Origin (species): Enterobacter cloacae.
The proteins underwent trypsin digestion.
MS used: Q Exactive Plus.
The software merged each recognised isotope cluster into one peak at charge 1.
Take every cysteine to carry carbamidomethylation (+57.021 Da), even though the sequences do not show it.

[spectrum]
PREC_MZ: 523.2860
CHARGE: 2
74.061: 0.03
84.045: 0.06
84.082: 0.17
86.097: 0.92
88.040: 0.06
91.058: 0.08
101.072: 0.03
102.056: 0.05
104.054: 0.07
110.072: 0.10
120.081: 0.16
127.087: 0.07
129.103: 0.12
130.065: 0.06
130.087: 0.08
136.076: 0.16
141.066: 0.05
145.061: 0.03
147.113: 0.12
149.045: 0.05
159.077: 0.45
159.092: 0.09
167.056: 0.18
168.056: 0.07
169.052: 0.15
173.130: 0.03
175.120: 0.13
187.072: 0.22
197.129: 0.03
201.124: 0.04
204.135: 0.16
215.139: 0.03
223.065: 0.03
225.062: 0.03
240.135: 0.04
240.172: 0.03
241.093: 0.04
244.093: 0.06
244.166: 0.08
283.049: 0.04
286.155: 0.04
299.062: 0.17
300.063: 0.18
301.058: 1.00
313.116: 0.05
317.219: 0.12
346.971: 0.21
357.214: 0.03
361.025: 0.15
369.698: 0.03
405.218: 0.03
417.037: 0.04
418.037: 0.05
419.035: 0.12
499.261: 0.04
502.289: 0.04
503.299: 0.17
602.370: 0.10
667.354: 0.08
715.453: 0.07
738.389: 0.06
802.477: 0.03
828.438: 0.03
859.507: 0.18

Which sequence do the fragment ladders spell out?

Precursor m/z = 523.2860, charge = 2+, neutral mass = 1044.557 Da.

y ions read from the C-terminal end; the starting point is water plus a proton (19.018):
y1 147.113: +128.095 = K
y2 204.135: +57.022 = G
y3 317.219: +113.084 = L/I
y4 503.299: +186.080 = W
y5 602.370: +99.071 = V
y6 715.453: +113.083 = L/I
y7 802.477: +87.024 = S
y8 859.507: +57.030 = G
Subtracting the last y ion from MH+: 186.06 = a gap that fits A + D, or E + G (order open)

b ladder from the N-terminus, baseline proton = 1.007:
b 187.072: +186.065 = a gap that fits W, or A + D, or E + G (order open)
b 244.093: +57.021 = G

Combined: [186.065 Da]GSLVWLGK. These steps give only the mass of each gap. Any L could be I.

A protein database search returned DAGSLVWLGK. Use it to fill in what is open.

- DA: calculated 186.064, observed 186.065
Calculated mass 1044.560 Da; observed 1044.557 Da.

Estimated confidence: very strong, 99%
Fragment annotation:
  147.11 y1+
  204.14 y2+
  317.22 y3+
  503.30 y4+
  602.37 y5+
  715.45 y6+
  802.48 y7+
  859.51 y8+
  187.07 b2+
  244.09 b3+
  129.10 y1-H2O+
  130.09 y1-NH3+
  313.12 b4-H2O+
  88.04 a1+
  159.08 a2+
  357.21 internal-GSLV
  84.08 immonium K-NH3
  86.10 immonium L/I
  159.09 immonium W